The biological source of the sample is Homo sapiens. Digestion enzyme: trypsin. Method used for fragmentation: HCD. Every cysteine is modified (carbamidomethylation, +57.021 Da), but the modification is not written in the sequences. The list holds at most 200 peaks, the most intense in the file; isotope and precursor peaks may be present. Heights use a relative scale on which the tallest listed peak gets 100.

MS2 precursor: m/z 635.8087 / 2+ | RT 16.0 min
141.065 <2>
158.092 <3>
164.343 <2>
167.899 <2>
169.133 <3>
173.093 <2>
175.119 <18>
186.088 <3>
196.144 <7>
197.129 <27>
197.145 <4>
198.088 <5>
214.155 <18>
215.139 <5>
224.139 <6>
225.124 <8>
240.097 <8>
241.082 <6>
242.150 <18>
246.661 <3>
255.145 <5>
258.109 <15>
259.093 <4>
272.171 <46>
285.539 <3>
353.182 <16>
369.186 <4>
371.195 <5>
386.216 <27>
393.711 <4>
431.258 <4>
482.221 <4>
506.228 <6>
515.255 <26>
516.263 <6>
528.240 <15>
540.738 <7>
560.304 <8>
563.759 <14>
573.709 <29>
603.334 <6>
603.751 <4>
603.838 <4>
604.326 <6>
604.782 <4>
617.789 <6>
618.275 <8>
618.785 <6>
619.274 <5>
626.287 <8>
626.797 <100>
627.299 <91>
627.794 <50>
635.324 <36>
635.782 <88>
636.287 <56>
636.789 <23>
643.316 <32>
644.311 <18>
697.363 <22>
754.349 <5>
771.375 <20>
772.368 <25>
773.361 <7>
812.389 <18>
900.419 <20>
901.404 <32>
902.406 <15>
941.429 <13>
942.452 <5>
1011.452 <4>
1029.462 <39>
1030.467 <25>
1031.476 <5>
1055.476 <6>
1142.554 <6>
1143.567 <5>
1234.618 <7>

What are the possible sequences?
QLQ[Deamidated]EQQENPR [0.90]

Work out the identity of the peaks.
158.092: y1-NH3
175.119: y1
214.155: a2
224.139: b2-H2O
225.124: b2-NH3
240.097: int. EQ-H2O
241.082: int. Q[Deamidated]E-H2O
242.150: b2
255.145: y2-NH3
258.109: int. EQ
259.093: int. Q[Deamidated]E
272.171: y2
353.182: b3-H2O
369.186: y3-NH3
371.195: b3
386.216: y3
482.221: b4-H2O
506.228: y8-H2O++
515.255: y4
516.263: y4 13C
626.287: y5-NH3
626.797: p-H2O++
627.299: p-H2O++ 13C
643.316: y5
754.349: y6-NH3
771.375: y6
900.419: y7
1011.452: y8-H2O
1029.462: y8
1030.467: y8 13C
1031.476: y8 13C2
1142.554: y9
1143.567: y9 13C

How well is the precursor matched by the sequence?
The m/z should be 635.8047 in theory, so the error is +6.2 ppm.

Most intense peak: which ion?
The m/z 626.797 peak is p-H2O++, meaning the whole peptide after loss of water.